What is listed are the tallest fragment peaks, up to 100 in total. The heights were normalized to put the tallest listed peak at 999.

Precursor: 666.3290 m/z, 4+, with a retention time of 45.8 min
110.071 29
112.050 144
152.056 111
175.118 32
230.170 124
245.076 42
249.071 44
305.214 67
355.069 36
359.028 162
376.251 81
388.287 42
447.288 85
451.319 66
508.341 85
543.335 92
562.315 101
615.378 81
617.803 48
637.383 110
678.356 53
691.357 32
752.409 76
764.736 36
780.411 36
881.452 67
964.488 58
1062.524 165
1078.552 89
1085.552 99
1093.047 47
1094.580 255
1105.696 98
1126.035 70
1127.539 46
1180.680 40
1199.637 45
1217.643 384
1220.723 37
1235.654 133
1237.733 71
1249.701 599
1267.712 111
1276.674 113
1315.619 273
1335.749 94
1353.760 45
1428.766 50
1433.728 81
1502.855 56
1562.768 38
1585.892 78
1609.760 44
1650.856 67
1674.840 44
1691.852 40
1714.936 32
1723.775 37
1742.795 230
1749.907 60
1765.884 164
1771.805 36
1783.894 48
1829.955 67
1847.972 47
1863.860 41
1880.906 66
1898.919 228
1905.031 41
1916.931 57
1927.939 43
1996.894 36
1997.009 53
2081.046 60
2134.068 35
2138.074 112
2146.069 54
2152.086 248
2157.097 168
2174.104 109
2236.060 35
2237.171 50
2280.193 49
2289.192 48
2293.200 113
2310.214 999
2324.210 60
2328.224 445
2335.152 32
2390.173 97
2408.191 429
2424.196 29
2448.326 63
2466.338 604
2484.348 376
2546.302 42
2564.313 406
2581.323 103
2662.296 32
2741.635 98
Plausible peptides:
#1 (+304.21)-AADEK(+304.21)GS(+79.97)PRT(+79.97)EDEGK(+304.21)	secure, 99%
Monoisotopic mass: 2661.2870 Da; Explained intensity: 20%; Bonds covered: 11 of 14; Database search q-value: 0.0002; Neutral mass: 2661.287 Da; Order not fixed by the main ion series: K5-G6, P8-T10
Annotated peaks:
| m/z | ion |
|---|---|
| 1249.701 | b7-H3PO4 |
| 1217.643 | y8-H3PO4 |
| 1315.619 | y8 |
| 637.383 | y3 |
| 562.315 | b3 |
| 508.341 | y2 |
| 447.288 | b2 |
| 376.251 | b1 |
| 752.409 | y4 |
| 305.214 | tag ion |
| 881.452 | y5 |
| 451.319 | y1 |
| 964.488 | y6-H3PO4 |
| 1502.855 | b9-H3PO4 |
| 1927.939 | b12-H3PO4 |
| 1180.680 | b6 |
| 2662.296 | precursor |
| 691.357 | b4 |

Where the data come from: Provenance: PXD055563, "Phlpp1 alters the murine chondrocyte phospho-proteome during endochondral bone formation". The sample was taken from Mus musculus. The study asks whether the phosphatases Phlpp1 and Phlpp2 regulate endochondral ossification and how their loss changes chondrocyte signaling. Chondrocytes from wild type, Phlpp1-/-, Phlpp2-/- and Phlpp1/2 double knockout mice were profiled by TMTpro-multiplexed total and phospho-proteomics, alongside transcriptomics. The sample: material: chondrocytes; extract: phosphopeptide enriched (Fe-NTA); fraction: 01. Enzyme used for proteolysis: trypsin. Measured on Orbitrap Fusion Lumos.